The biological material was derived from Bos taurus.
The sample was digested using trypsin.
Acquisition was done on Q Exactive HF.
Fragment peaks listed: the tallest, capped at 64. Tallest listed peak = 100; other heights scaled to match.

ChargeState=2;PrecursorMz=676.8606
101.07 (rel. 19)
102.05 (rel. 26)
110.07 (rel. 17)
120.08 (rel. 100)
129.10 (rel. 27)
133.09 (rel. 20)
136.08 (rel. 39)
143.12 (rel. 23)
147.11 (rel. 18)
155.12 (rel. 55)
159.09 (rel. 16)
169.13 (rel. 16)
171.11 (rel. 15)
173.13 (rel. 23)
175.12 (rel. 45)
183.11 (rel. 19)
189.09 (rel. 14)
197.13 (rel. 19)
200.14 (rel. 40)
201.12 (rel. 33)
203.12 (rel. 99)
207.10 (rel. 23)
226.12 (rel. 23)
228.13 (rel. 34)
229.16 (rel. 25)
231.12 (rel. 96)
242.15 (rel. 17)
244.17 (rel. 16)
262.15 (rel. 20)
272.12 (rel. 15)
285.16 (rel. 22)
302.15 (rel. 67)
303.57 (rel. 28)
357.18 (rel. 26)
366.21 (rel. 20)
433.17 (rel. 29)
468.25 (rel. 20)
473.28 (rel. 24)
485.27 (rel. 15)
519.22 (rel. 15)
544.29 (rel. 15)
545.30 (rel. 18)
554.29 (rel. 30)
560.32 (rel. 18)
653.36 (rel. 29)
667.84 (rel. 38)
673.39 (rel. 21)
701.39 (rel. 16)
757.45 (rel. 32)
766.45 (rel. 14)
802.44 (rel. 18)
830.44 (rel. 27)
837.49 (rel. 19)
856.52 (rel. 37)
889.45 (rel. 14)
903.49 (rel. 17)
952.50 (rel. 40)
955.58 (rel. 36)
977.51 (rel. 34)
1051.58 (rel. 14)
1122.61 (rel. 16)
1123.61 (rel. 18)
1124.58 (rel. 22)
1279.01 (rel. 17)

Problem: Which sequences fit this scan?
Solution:
- VMAVDALVTSHPL - 90%

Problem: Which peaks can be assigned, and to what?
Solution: y_2 (229.16), y_3 (366.21), y_5 (554.29), y_6 (653.36), y_7 (766.45), y_8 (837.49), y_9 (952.50), y_10 (1051.58), y_11 (1122.61), b_2 (231.12), b_3 (302.15), b_11 (1124.58), a_2 (203.12), AVDA internal (357.18), imm. H (110.07), y_11 13C (1123.61)

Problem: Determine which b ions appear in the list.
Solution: b2, b3 and b11.